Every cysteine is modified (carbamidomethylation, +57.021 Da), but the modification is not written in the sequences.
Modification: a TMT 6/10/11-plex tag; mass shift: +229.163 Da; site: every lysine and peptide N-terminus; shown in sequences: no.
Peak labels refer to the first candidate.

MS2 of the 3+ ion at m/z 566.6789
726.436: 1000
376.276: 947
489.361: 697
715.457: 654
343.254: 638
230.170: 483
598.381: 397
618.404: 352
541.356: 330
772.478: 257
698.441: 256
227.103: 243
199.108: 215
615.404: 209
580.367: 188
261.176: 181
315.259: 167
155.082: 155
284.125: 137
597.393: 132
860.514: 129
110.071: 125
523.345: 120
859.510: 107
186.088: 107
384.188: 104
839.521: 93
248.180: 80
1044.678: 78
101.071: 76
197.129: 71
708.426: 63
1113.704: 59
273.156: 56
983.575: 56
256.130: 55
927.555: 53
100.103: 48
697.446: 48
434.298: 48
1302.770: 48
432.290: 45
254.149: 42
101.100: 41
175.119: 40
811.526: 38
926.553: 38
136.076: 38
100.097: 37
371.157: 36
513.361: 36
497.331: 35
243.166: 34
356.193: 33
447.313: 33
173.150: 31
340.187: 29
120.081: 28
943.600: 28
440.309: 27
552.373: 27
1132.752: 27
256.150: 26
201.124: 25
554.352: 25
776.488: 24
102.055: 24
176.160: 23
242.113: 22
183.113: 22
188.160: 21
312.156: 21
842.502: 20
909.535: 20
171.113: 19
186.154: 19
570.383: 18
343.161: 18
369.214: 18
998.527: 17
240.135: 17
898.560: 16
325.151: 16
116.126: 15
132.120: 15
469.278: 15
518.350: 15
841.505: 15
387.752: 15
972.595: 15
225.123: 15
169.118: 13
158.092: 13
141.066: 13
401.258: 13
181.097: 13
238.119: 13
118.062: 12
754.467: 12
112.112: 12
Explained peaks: 101.071 -> Q immonium, 102.055 -> E immonium, 155.082 -> int. GP, 158.092 -> int. GQ-CO, 171.113 -> int. PT-CO, 181.097 -> int. PT-H2O, 183.113 -> int. IS-H2O, 186.088 -> int. GQ, 199.108 -> int. PT, 201.124 -> int. IS, 227.103 -> int. PE, 230.170 -> whole tag, 238.119 -> int. PTG-H2O, 242.113 -> int. SGP, 256.130 -> int. PTG, 284.125 -> int. GPE, 315.259 -> a1, 340.187 -> int. PEI, 343.254 -> b1, 371.157 -> int. SGPE, 376.276 -> y1, 384.188 -> int. PTGQ, 440.309 -> b2, 489.361 -> y2, 513.361 -> a3, 523.345 -> b3-H2O, 541.356 -> b3, 570.383 -> a4, 580.367 -> b4-H2O, 598.381 -> b4, 618.404 -> y3, 697.446 -> y4-H2O, 698.441 -> a5, 708.426 -> b5-H2O, 715.457 -> y4, 726.436 -> b5, 754.467 -> y5-H2O, 772.478 -> y5, 811.526 -> a6, 839.521 -> b6, 841.505 -> y6-H2O, 859.510 -> y6, 898.560 -> a7, 926.553 -> b7, 972.595 -> y7, 983.575 -> b8
Interpretation: LPTGQISGPEIK
Estimated confidence: 0.99
Modifications: only the fixed ones | Chemical formula: C71[13C]8H134N16[15N]2O22 | Calculated monoisotopic mass: 1697.0129 Da | Matched intensity: 79% | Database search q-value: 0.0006 | From protein: Neuroblast differentiation-associated protein AHNAK (AHNAK, Q09666) | Location: 5513-5524 | Organism: Homo sapiens | Precursor neutral mass: 1697.015 Da | Stretches of unproven order: none

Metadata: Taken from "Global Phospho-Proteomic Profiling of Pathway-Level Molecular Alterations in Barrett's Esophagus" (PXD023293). Sampled organism(s): Homo sapiens. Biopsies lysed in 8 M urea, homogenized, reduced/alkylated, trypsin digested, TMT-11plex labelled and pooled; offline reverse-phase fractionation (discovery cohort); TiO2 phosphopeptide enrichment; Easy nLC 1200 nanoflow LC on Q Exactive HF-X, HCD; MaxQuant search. Conditions of this sample: material: esophageal biopsy; multiplexed: Barrett's esophagus, paired adjacent normal and non-Barrett's control biopsies. The protease used was trypsin. The mass spectrometer was Q Exactive HF-X. The software merged each recognised isotope cluster into one peak at charge 1.